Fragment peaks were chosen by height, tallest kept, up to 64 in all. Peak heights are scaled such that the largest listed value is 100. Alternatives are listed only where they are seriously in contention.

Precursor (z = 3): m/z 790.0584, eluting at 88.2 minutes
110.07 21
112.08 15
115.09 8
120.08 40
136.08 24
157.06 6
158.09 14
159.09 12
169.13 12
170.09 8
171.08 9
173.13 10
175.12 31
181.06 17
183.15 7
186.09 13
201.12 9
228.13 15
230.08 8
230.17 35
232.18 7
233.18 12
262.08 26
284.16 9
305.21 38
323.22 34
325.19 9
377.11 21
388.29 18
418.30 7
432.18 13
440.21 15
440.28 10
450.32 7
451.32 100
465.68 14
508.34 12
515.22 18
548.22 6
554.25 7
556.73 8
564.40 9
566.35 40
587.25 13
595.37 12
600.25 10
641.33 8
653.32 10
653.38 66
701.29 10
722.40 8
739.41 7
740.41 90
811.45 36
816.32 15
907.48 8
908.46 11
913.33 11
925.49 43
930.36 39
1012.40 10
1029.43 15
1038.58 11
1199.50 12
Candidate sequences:
#1 NM[Oxidation]DPLNDNVTSLLNASSDK[TMTpro], firm
Precursor mass error: -0.6 ppm; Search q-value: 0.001; Protein: Myosin-11 (MYH11, P35749); Protein positions: 595-613; Organism: Homo sapiens
Peak annotations: internal NA-CO at 158.09, internal VT-CO at 173.13, internal NA at 186.09, internal VT at 201.12, internal LN at 228.13, internal ND at 230.08, b2 at 262.08, whole tag at 305.21, internal PLN at 325.19, b3 at 377.11, internal DPLN at 440.21, y1 at 451.32, internal PLNDN at 554.25, y2 at 566.35, b5 at 587.25, internal PLNDNV at 653.32, y3 at 653.38, b6 at 701.29, y4-H2O at 722.40, y4 at 740.41, y5 at 811.45, b7 at 816.32, y6-H2O at 907.48, y6-NH3 at 908.46, b8-NH3 at 913.33, y6 at 925.49, b8 at 930.36, b9-NH3 at 1012.40, b9 at 1029.43, y7 at 1038.58, b11-H2O at 1199.50

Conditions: The sample under study is from Homo sapiens. Proteins were subjected to digestion with trypsin. Data were collected with HCD fragmentation on Orbitrap Exploris 480.